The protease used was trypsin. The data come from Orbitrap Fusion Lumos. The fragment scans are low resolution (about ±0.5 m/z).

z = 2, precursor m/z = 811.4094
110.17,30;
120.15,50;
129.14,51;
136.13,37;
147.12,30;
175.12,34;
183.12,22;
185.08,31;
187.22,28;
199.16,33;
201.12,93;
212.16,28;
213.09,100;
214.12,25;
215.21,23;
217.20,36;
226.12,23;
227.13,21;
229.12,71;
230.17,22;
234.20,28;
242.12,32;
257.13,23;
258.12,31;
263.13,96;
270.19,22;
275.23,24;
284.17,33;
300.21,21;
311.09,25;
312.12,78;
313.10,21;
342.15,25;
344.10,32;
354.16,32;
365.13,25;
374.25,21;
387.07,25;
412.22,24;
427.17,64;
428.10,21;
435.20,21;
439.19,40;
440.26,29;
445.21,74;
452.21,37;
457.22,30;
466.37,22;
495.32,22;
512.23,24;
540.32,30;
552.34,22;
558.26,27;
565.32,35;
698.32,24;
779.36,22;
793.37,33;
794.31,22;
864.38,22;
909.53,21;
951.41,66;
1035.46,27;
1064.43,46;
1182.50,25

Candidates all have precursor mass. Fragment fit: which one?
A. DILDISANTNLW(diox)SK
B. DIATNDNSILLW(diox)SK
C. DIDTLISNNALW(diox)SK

Option C. The counts of b and y ions that match are 7 for A, 6 for B and 11 for C.

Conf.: 90%
Interpreted peaks: a2 = 201.12, b4 = 445.21, b2 = 229.12, y8 = 951.41, b4-H2O = 427.17, y1-H2O = 129.14, y9 = 1064.43, y3 = 452.21, y4 = 565.32, b3 = 344.10, b5-H2O = 540.32, y1 = 147.12, y2 = 234.20, b5 = 558.26, y7 = 864.38, b4-H2O isotope = 428.10, y3-NH3 = 435.20